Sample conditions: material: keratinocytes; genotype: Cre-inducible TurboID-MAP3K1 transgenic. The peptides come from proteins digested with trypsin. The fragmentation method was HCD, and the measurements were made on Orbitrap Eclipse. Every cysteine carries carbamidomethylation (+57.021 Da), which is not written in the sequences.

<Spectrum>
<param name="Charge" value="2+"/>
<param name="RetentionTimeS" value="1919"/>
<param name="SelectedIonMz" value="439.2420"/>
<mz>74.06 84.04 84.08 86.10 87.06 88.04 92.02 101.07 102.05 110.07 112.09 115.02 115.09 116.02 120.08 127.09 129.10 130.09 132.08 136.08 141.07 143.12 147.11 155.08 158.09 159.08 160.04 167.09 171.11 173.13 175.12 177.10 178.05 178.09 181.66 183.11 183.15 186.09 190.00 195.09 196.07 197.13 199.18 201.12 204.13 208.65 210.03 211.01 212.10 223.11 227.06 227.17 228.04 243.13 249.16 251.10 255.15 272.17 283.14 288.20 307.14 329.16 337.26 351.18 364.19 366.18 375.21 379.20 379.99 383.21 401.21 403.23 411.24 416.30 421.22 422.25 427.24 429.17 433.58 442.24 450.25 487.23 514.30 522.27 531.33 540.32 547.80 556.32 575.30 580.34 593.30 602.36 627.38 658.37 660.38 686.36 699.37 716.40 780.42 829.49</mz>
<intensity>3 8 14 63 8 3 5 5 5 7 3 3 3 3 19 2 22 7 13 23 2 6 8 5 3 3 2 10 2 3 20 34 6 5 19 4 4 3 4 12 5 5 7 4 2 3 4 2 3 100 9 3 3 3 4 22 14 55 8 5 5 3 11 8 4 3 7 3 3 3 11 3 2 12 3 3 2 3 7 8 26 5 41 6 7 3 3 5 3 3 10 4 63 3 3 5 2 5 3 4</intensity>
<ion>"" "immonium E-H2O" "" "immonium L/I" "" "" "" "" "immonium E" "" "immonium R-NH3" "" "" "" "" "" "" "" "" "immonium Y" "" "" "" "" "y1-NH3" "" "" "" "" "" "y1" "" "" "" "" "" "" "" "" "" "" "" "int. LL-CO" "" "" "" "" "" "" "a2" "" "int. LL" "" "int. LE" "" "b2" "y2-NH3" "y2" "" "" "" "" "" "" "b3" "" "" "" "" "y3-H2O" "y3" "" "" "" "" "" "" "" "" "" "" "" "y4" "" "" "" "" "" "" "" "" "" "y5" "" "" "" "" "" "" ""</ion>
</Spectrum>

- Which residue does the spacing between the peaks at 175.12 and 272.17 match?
  The step is 97.05; proline (P) has residue mass 97.05 and matches it.

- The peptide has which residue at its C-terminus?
  R, arginine.

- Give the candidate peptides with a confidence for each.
  SYLLEPR, firm

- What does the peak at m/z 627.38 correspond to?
  At m/z 627.38: y5, corresponding to the last 5 residues (LLEPR), charge 1+.